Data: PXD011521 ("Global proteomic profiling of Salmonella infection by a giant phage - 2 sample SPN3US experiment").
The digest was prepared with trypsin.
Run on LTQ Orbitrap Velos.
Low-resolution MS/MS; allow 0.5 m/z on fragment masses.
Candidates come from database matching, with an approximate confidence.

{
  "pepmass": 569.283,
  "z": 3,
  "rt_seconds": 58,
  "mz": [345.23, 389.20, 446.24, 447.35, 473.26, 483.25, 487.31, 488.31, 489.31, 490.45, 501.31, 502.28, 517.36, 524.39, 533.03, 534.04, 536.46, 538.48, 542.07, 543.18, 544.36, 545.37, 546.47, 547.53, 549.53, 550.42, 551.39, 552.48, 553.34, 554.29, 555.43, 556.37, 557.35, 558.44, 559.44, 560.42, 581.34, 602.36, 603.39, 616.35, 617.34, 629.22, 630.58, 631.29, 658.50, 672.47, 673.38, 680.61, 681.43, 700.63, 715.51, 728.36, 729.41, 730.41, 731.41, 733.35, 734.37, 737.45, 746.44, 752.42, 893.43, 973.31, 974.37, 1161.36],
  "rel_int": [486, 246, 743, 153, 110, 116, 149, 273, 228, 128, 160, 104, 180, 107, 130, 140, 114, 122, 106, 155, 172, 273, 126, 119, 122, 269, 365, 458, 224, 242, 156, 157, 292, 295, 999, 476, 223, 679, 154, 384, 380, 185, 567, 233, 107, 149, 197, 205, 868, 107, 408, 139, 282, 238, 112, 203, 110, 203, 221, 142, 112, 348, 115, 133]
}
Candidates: {"TLEEVTGDQMGVTGLR": "99%"}
Cleavages seen: 8 of 15; Precursor neutral mass: 1704.827 Da; Residues the ladder does not order: T1-L2, V5-T6, G7-Q9, G14-R16
Peak labels:
- y3, 345.23
- y4, 446.24
- y4 13C, 447.35
- b4, 473.26
- b9^2, 487.31
- y10^2, 517.36
- y5, 545.37
- y5 13C, 546.47
- b10^2, 552.48
- b5-H2O, 554.29
- b11^2, 581.34
- y6, 602.36
- y6 13C, 603.39
- b12^2, 630.58
- b13-H2O^2, 672.47
- b6, 673.38
- b13^2, 681.43
- y7, 733.35
- y7 13C, 734.37
- y14^2, 746.44
- b9, 973.31
- b9 13C, 974.37